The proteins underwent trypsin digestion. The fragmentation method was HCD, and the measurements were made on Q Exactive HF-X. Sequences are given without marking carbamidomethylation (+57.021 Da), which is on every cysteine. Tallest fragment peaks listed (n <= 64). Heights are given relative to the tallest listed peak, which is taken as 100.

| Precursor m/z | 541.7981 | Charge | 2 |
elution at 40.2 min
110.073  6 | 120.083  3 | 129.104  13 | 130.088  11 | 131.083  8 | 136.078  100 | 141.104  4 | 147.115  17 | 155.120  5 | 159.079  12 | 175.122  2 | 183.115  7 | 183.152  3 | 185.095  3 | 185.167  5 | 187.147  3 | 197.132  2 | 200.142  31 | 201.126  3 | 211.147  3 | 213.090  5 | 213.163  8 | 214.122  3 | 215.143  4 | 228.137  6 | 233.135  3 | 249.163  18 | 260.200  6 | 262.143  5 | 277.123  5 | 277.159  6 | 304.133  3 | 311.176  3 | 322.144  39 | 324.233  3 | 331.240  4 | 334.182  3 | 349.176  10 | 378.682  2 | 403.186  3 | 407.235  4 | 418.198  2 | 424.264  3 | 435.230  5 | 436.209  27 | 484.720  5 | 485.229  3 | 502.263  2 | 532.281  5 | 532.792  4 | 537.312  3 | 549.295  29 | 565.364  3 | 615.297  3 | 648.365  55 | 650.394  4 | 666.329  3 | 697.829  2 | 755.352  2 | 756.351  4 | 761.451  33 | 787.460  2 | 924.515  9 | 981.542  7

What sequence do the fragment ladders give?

Precursor m/z = 541.7981, charge = 2+, neutral mass = 1081.582 Da.

y series (read from the C-terminus; start 19.018, water plus a proton):
y1 147.115: +128.097 = K
y2 262.143: +115.028 = D
y3 349.176: +87.033 = S
y4 436.209: +87.033 = S
y5 549.295: +113.086 = L/I
y6 648.365: +99.070 = V
y7 761.451: +113.086 = L/I
y8 924.515: +163.064 = Y
y9 981.542: +57.027 = G
Subtract the last y ion from the whole peptide (MH+): 101.05 = T

b ladder, read from the N-terminal end, beginning with a proton (1.007):
b2 159.079: +158.072 = a mass that would fit A + S, or G + T
b3 322.144: +163.065 = Y
b4 435.230: +113.086 = L/I

Peptide match TGYIVISSDK; calc. mass 1081.566 Da. The steps do not tell L from I, so the letters chosen there are not shown by the ladders.

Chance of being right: 0.99
Assigned peaks:
147.12: y1
262.14: y2
349.18: y3
436.21: y4
549.30: y5
648.37: y6
761.45: y7
924.52: y8
981.54: y9
159.08: b2
322.14: b3
435.23: b4
129.10: y1-H2O
130.09: y1-NH3
418.20: y4-H2O
304.13: b3-H2O
131.08: a2
407.24: a4
532.79: precursor-H2O++
183.12: internal IS-H2O
185.17: internal IV-CO
201.13: internal IS
213.16: internal IV
249.16: internal YI-CO
277.16: internal YI
334.18: internal GYI
403.19: internal ISSD
136.08: Y immonium